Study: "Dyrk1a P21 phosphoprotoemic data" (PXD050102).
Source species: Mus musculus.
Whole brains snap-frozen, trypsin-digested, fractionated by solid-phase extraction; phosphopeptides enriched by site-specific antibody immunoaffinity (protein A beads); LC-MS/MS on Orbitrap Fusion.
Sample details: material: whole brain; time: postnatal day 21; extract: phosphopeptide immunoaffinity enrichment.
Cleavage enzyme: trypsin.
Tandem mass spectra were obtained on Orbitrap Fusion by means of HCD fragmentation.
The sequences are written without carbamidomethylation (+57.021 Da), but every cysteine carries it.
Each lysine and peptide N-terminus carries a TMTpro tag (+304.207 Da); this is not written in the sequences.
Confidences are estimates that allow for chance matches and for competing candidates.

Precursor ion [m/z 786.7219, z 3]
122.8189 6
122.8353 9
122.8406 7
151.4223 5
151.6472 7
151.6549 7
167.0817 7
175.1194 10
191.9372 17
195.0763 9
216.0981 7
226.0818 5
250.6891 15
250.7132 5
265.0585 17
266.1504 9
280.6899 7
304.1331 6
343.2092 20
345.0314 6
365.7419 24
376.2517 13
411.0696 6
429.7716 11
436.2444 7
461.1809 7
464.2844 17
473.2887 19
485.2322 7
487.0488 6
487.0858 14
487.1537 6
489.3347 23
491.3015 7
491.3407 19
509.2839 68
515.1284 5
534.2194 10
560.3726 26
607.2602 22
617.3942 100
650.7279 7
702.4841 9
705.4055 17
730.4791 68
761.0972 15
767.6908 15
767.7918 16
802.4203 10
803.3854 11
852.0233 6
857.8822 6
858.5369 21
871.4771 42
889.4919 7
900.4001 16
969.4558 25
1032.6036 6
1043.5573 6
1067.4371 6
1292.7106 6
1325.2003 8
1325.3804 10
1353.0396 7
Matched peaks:
b4+ 617.3942
b5+ 730.4791
y5-H3PO4+ 509.2839
b3+ 560.3726
y9-H3PO4+ 969.4558
b2+ 489.3347
y5+ 607.2602
b6+ 858.5369
y3+ 343.2092
y7-H3PO4+ 705.4055
internal PS(+79.97) 265.0585
b1+ 376.2517
y7+ 803.3854
y1+ 175.1194
y9++ 534.2194
a5+ 702.4841
internal PS(+79.97)PV 461.1809
y9-H3PO4++ 485.2322
internal QS 216.0981
y9+ 1067.4371
y5++ 304.1331
b8+ 1032.6036
Plausible peptides:
* ALAGLQSSSATPS(+79.97)PVPS(+79.97)PAR - 0.98
Modified residues: phosphorylation on S13 and phosphorylation on S17
Calculated mass: 2357.1354 Da
Mass error: +3.6 ppm
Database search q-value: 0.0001
Protein: Caskin-1 (Caskin1, Q6P9K8)
Observed mass: 2357.144 Da
Residues the ladder does not order: S9-T11, P12-S13, P14-V15, P16-S17, P18-A19